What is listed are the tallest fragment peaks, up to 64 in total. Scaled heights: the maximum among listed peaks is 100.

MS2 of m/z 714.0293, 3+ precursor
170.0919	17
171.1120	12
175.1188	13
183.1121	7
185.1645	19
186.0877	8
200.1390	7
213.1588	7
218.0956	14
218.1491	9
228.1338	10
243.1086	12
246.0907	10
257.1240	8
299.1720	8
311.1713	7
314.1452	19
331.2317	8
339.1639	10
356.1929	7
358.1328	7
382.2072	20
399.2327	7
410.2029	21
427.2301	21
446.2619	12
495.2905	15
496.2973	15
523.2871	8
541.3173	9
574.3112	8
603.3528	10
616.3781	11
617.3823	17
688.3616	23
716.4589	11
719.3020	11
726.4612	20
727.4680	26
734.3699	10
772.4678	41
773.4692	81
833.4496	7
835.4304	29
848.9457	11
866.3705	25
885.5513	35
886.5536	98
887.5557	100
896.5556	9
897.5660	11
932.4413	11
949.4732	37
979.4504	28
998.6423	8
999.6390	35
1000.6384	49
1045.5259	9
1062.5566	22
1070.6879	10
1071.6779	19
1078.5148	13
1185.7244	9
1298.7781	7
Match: NMTKEDFLVLNFNQDLAK
Estimated confidence: very strong, 99%
Close rivals: none close
Theoretical neutral mass: 2139.0670 Da
Precursor error: -0.5 ppm
Cleavages seen: 11 of 17
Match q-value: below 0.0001
Protein: UDP-N-acetylmuramoylalanine--D-glutamate ligase (murD, Q8DVE3)
Position in protein: 213-230
Organism: Streptococcus mutans
Order not fixed by the main ion series: N1-M2, T3-D6, N13-Q14, A17-K18
Labelled peaks:
ion	m/z
y2	218.1491
y3	331.2317
y4	446.2619
y6	688.3616
y7	835.4304
y8	949.4732
y9	1062.5566
b2	246.0907
b6	719.3020
b7	866.3705
b8	979.4504
b9	1078.5148
y2-H2O	200.1390
y8-NH3	932.4413
y9-NH3	1045.5259
a2	218.0956
int(NQD)	358.1328
Likely co-fragmented peptide: LGANAILGVSIAVAR/2 at m/z 712.93, with b2 171.1120, y1 175.1188, b4 356.1929, b5 427.2301, y6 616.3781, y8 772.4678, y9 885.5513

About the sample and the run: Sample origin: Streptococcus mutans serotype C. Recorded for this sample: material: cytoplasmic membrane; medium: Terleckyj defined medium; genotype: srtA deletion. Protease for the digest: trypsin. MS/MS acquired on Q Exactive HF.